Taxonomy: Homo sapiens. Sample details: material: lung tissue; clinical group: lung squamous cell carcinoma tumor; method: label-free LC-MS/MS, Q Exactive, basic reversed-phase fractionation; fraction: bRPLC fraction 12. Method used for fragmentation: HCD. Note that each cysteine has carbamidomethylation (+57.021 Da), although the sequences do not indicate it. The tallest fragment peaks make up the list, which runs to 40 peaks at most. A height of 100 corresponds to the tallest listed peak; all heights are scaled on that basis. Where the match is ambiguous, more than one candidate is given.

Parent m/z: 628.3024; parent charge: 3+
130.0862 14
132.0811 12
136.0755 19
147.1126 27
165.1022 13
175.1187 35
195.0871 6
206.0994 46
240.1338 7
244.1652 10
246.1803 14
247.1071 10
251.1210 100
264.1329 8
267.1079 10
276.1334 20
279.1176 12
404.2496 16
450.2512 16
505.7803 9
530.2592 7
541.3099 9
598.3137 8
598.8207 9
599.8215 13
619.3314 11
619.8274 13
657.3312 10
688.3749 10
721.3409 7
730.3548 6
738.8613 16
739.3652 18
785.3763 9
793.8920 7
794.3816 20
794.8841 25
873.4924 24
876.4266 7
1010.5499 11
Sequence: MFQYDSTHGKFHGTVK
Posterior probability: 0.99
Modified residues: none; Error: +1.2 ppm; Matched intensity: 64%; Cleavages seen: 12 of 15; Protein: Glyceraldehyde-3-phosphate dehydrogenase (GAPDH, P04406); Species: Homo sapiens; Order not fixed by the main ion series: S6-T7, G9-K10, G13-T14
Ion assignments: 251.1210: a2, 147.1126: y1, 794.8841: y14-NH3²⁺ 13C, 873.4924: y8, 794.3816: y14-NH3²⁺, 276.1334: FQ internal, 136.0755: Imm-Y, 739.3652: y13²⁺ 13C, 738.8613: y13²⁺, 404.2496: y4, 130.0862: y1-NH3, 246.1803: y2, 599.8215: y11²⁺, 279.1176: b2, 1010.5499: y9, 688.3749: y6, 657.3312: y12²⁺, 505.7803: y9²⁺, 541.3099: y5, 793.8920: y14-H2O²⁺, 876.4266: y15²⁺, 730.3548: y13-NH3²⁺, 195.0871: HG internal